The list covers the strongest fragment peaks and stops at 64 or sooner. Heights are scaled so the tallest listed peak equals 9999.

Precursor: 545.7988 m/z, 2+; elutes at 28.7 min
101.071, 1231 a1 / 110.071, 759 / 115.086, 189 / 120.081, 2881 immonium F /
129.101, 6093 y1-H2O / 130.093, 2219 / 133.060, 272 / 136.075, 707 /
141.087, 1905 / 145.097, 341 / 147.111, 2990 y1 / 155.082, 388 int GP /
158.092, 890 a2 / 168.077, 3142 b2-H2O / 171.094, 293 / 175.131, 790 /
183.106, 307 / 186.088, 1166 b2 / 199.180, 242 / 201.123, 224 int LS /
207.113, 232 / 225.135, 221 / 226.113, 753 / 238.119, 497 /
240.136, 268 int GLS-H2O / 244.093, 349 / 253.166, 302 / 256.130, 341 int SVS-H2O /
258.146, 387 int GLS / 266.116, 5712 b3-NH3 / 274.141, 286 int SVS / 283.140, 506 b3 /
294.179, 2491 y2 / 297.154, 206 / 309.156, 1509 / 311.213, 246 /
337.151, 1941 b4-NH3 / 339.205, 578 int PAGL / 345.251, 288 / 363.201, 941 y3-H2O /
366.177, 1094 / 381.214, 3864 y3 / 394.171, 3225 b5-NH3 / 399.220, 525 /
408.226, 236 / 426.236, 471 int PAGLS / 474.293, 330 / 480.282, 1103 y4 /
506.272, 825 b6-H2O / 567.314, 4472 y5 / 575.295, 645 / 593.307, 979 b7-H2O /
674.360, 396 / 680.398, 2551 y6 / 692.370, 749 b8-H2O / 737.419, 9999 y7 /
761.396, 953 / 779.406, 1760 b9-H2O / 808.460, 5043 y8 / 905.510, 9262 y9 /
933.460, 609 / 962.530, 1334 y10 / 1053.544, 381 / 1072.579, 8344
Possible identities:
  QGPAGLSVSFK | high
Matched intensity: 75%; Bonds covered: 10 of 10; Observed mass: 1089.583 Da; Order not shown by the fragments: none

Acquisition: Digestion: trypsin.